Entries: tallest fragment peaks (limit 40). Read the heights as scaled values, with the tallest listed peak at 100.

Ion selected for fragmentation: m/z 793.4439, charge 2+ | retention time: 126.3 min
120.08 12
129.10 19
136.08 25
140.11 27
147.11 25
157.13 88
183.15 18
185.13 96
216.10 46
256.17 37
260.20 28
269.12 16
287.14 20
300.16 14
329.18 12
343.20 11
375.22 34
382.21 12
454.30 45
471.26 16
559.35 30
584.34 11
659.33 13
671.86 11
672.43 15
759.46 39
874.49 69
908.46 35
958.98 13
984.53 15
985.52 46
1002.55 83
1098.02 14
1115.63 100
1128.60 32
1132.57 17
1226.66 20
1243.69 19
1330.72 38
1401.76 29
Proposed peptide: ALASQLQDSLK[Propionyl]DLK (0.90)
Intensity explained: 78%
Bonds covered: 12 of 13
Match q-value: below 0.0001
Source protein: Vinculin (VCL, P18206)
Residues: 571-584
Organism: Homo sapiens
Precursor neutral mass: 1584.873 Da
Residues the ladder does not order: A1-L2
Interpreted peaks: y9 at 1115.63, b2 at 185.13, a2 at 157.13, y8 at 1002.55, y7 at 874.49, y8-NH3 at 985.52, SQ internal at 216.10, y6 at 759.46, y11 at 1330.72, b3 at 256.17, y3 at 375.22, y4 at 559.35, y12 at 1401.76, y2 at 260.20, y1 at 147.11, ASQ internal at 287.14, y10-NH3 at 1226.66, y1-H2O at 129.10, y10 at 1243.69, b5 at 471.26, ASQ-H2O internal at 269.12, y5 at 672.43, y8-H2O at 984.53, K[Propionyl]D internal at 300.16, SQL internal at 329.18, b6 at 584.34, b4 at 343.20

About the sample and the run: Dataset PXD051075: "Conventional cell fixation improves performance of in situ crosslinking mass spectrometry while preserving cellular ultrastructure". Organisms in this study: Escherichia coli and Homo sapiens. Experimental condition: strain: A549; material: cells; treatment: 4% formaldehyde fixation; dose: 1 mM labeling reagent; time: 30 min labeling; medium: Ham's F-12K with 10% FBS. Digestion: trypsin. Acquisition: HCD on Orbitrap Eclipse.